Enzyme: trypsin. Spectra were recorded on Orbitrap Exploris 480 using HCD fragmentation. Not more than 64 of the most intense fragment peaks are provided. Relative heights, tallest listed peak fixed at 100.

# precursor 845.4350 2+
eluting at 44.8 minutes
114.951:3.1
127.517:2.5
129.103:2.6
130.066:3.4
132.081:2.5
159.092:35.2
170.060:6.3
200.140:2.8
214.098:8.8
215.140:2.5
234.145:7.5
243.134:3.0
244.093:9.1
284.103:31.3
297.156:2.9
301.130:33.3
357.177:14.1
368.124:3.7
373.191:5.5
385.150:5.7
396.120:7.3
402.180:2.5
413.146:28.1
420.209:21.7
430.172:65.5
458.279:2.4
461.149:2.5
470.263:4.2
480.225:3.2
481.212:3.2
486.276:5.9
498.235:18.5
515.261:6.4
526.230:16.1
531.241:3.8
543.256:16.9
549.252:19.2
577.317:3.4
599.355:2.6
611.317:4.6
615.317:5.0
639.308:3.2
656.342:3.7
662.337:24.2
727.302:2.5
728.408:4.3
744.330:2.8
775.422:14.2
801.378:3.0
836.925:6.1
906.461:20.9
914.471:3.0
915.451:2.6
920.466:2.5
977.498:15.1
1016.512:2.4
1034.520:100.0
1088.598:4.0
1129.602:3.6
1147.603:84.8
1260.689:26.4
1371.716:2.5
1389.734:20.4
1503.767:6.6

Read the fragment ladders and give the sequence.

The 2+ precursor at m/z 845.4350 corresponds to a neutral mass of 1688.855 Da.

y series, C-terminal residue first, counted from water plus a proton (19.018):
y2 234.145: +215.127 = a gap consistent with K + S
y ion 420.209: +186.064 = a gap consistent with W, or A + D, or E + G
y ion 549.252: +129.043 = E
y ion 662.337: +113.085 = L/I
y ion 775.422: +113.085 = L/I
y ion 906.461: +131.039 = M
y ion 977.498: +71.037 = A
y ion 1034.520: +57.022 = G
y ion 1147.603: +113.083 = L/I
y ion 1260.689: +113.086 = L/I
y ion 1389.734: +129.045 = E
y ion 1503.767: +114.033 = N
Difference between MH+ and the last y ion: 186.10 = W

Take a proton (1.007) as the start and read the b series from the N-terminus:
b2 301.130: +300.123 = a gap consistent with H + Y, or N + W
b3 430.172: +129.042 = E
b4 543.256: +113.084 = L/I
b5 656.342: +113.086 = L/I

Result: WNELLGAMLLE<gap 186.064><gap 215.127>, incomplete where a mass is shown. L = Leu or Ile.

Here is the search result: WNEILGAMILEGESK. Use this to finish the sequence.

Gap 186.064 -> GE (186.064)
Gap 215.127 -> SK (215.127)
Calculated mass 1688.844 Da; observed 1688.855 Da.

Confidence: confident
Peak assignments: y10 at 1034.52; y11 at 1147.60; b3 at 430.17; imm. W at 159.09; b2 at 301.13; b2-NH3 at 284.10; b3-NH3 at 413.15; y12 at 1260.69; y6 at 662.34; y4 at 420.21; y8 at 906.46; y13 at 1389.73; y5 at 549.25; b4 at 543.26; b4-NH3 at 526.23; y9 at 977.50; y7 at 775.42; internal NEI at 357.18; internal NE at 244.09; y2 at 234.15; y14 at 1503.77; a4 at 515.26; internal LGAM at 373.19; internal NEIL at 470.26; y5-H2O at 531.24; b5 at 656.34; y11-H2O at 1129.60; b5-NH3 at 639.31; internal EI at 243.13; y1-H2O at 129.10; internal EI-CO at 215.14; a3 at 402.18; y13-H2O at 1371.72; y10-H2O at 1016.51